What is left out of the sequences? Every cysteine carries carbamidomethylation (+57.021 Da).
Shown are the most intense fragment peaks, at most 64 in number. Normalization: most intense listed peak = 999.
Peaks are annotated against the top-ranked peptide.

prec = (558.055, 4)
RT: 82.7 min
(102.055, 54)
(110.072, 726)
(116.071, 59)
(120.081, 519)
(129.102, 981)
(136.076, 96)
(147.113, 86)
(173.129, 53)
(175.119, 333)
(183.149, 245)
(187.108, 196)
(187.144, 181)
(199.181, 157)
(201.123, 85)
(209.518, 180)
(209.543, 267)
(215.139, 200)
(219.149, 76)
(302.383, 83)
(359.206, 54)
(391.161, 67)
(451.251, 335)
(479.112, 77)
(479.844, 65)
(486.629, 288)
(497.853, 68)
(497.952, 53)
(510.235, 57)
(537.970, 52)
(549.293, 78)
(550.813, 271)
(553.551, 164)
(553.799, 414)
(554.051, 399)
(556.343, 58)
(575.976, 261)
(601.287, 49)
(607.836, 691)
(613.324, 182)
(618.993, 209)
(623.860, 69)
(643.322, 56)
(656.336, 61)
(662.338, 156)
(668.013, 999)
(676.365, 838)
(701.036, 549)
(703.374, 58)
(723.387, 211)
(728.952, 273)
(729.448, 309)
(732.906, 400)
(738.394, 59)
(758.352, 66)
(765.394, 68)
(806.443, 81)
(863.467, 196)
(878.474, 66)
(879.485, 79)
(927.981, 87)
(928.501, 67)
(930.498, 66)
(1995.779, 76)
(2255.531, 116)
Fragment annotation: y1+ +R = 175.119; y9++ = 550.813; y10++ +N = 607.836; y11++ +H = 676.365; y11+++ = 451.251; y12++ +L = 732.906; y13++ +F = 806.443; y13+++ = 537.970; y14++ +N = 863.467; y14+++ = 575.976; y15++ +E = 927.981; y15+++ = 618.993; y16+++ +F = 668.013; y17+++ +V = 701.036; b6+ = 765.394; b7+ +L = 878.474; b11-H2O++ = 656.336; precursor-H2O++++ = 553.551; precursor-NH3++++ = 553.799; internal-SI-CO = 173.129; internal-SI = 201.123; internal-FEN = 391.161; imm. E = 102.055; imm. H = 110.072; imm. F = 120.081; precursor-NH3++++ 13C = 554.051
Possible sequences:
- KVFENFLHNSIFVPRPER	99%
Modified residues: none | Molecular formula: C104H157N29O26 | Bonds covered: 10 of 17 | Protein: Insulin-like growth factor 1 receptor (IGF1R, P08069) | Location: 720-737 | Protein's organism: Homo sapiens | Observed mass: 2228.191 Da | Order taken from the database: S10-E17

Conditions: The biological source of the sample is Homo sapiens. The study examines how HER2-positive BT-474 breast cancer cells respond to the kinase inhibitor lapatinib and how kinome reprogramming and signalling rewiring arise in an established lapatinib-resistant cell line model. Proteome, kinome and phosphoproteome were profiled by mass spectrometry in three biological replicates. Experimental condition: material: cultured breast cancer cells. The proteins underwent trypsin digestion. The method of fragmentation was HCD.